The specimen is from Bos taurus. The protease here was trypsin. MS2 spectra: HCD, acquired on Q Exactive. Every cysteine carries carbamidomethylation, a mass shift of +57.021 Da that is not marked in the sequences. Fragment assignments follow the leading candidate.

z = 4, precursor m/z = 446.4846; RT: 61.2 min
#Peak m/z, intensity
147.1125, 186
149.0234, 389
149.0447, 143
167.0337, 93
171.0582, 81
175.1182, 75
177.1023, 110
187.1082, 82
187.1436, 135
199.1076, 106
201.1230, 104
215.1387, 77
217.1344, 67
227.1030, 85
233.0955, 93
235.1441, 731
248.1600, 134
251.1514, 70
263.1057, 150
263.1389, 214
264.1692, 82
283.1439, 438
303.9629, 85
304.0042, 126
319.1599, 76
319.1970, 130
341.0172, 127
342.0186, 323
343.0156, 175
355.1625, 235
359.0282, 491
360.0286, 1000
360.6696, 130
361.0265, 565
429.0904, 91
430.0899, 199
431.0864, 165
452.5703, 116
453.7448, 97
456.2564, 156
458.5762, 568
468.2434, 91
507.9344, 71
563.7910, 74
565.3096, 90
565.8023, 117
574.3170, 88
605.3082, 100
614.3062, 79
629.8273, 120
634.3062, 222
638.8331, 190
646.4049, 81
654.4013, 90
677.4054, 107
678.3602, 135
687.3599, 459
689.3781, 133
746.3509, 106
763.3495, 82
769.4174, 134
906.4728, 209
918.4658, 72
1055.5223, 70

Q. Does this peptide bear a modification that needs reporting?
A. No, none.

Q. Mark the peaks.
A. 147.1125 is y1, 235.1441 is a2, 248.1600 is y2, 263.1389 is b2, 319.1970 is y3, 355.1625 is internal PEQ, 453.7448 is y8 2+, 456.2564 is y4, 458.5762 is y12 3+, 468.2434 is internal PEQI, 565.3096 is y10-H2O 2+, 565.8023 is y10-NH3 2+, 574.3170 is y10 2+, 629.8273 is y11-H2O 2+, 638.8331 is y11 2+, 678.3602 is y12-H2O 2+, 687.3599 is y12 2+, 746.3509 is b6-H2O, 769.4174 is y7, 906.4728 is y8

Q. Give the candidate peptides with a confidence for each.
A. VYFPEQIHDVVHATK (0.99)

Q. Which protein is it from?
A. Neutral cholesterol ester hydrolase 1 (NCEH1, Q1JQE6), residues 153 to 167.

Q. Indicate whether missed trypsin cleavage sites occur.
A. Zero missed sites.